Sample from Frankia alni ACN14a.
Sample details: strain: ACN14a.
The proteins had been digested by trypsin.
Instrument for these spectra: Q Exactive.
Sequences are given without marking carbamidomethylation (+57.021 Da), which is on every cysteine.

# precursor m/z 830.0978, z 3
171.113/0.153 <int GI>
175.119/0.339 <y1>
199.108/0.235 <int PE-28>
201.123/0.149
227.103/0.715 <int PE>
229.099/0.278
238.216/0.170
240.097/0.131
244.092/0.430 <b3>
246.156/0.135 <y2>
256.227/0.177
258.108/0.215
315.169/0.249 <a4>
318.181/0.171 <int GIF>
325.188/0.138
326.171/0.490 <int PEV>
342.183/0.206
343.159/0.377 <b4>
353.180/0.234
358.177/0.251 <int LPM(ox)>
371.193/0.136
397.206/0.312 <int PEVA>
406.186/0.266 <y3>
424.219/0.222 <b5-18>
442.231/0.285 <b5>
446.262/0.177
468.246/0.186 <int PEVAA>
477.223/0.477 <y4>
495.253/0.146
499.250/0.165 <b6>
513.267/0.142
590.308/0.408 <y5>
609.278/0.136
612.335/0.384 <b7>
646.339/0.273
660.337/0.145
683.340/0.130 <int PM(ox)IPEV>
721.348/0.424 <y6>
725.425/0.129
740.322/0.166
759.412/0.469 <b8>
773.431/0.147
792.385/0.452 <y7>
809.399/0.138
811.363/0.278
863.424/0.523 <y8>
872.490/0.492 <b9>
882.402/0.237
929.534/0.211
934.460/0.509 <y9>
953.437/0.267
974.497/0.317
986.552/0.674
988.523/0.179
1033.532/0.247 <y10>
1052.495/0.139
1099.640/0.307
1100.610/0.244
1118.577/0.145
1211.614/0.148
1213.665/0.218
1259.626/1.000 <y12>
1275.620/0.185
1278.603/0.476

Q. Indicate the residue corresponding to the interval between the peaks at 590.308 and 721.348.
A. For a gap of 131.040, the match is methionine (M), with residue mass 131.040.

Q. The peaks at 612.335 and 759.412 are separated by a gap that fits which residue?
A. The spacing of 147.077 matches phenylalanine (F), whose residue mass is 147.068.

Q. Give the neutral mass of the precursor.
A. With 1.00728 as the proton mass, (m/z − 1.00728) × 3 = 2487.272 Da.

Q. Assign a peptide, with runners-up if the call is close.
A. AGDVVGIFLPM(ox)IPEVAAAMLACAR, very strong
Probably co-isolated: EQIASTASISAGDSAIGGLIAEALDK [z=3] - b2 258.108, b3 371.193, y4 446.262, y6 646.339, y9 929.534, y10 986.552, y11 1099.640